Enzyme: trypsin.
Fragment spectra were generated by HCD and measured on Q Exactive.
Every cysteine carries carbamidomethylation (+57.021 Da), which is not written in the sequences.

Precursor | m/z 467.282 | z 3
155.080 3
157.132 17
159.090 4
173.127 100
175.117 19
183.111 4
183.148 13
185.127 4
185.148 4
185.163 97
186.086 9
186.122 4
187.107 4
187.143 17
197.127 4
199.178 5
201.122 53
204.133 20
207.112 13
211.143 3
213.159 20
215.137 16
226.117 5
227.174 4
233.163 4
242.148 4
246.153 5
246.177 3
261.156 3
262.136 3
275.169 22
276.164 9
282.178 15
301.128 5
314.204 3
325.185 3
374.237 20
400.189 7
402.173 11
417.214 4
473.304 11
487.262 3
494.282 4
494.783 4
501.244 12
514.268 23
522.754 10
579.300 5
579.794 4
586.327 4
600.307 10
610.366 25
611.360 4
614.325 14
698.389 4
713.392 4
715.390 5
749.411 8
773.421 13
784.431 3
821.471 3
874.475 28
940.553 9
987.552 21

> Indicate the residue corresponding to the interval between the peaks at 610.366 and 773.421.
Peak-to-peak difference 163.055; matches tyrosine (Y), residue mass 163.063.

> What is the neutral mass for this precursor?
Mass (neutral) 1398.824 Da, computed as (m/z − 1.00728) × 3.

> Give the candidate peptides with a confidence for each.
LVSILTYHVVAGK
Confidence in the match: 0.99

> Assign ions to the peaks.
y2	204.133
y3	275.169
y4	374.237
y5	473.304
y6	610.366
y7	773.421
y8	874.475
y9	987.552
y9(2+)	494.282
b2	213.159
y2-18	186.122
y2-17	187.107
b3-18	282.178
a2	185.163
int SIL	314.204
int TYH	402.173
int TYHV	501.244
y9(2+) isotope	494.783